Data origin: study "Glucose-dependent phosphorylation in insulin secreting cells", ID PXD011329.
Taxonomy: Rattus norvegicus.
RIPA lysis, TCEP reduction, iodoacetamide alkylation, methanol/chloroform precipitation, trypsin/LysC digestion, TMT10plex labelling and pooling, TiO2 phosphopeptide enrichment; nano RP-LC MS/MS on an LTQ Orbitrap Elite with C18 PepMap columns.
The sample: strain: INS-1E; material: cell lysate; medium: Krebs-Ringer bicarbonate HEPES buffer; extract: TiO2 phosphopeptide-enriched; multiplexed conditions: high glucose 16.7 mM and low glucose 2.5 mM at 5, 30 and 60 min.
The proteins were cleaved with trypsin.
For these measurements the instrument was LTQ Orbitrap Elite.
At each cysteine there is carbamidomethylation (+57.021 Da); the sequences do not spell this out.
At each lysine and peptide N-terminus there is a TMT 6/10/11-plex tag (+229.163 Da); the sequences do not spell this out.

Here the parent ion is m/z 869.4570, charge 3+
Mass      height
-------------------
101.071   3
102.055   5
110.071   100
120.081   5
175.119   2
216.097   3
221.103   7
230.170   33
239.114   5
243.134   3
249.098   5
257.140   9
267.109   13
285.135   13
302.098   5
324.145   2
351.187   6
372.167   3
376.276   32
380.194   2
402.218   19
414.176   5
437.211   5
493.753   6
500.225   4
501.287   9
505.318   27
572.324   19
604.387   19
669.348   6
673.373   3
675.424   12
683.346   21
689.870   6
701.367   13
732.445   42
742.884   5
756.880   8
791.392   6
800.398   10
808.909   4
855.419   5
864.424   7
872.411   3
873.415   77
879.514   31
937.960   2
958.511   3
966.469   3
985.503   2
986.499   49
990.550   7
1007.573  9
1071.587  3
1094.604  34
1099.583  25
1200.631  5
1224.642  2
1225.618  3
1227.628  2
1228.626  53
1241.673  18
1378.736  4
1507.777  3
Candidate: GDVAEGDLIEHFSQFGAVEK
Confidence in the match: 99%
PTMs: only the fixed ones
Bond coverage: 17 of 19
Source protein: Heterogeneous nuclear ribonucleoprotein A0 (Hnrnpa0, A0ABK0LU98)
Neutral mass: 2605.349 Da
Annotation:
101.071: imm. Q
102.055: imm. E
110.071: imm. H
120.081: imm. F
216.097: int(SQ)
230.170: cleaved tag
239.114: int(EH-CO)
243.134: int(IE)
249.098: int(EH-H2O)
257.140: int(HF-CO)
267.109: int(EH)
285.135: int(HF)
302.098: int(EGD)
372.167: int(HFS)
376.276: y1
380.194: int(IEH)
402.218: b2
414.176: int(EHF)
500.225: int(HFSQ)
501.287: b3
505.318: y2
572.324: b4
604.387: y3
673.373: a5
675.424: y4
683.346: b11 2+
689.870: y10 2+
701.367: b5
732.445: y5
756.880: b12 2+
791.392: b13-H2O 2+
800.398: b13 2+
864.424: b14 2+
873.415: b7
879.514: y6
937.960: b15 2+
958.511: a8
966.469: b16 2+
986.499: b8
990.550: y7-NH3
1007.573: y7
1071.587: a9
1094.604: y8
1099.583: b9
1200.631: a10
1224.642: y9-NH3
1228.626: b10
1241.673: y9
1378.736: y10
1507.777: y11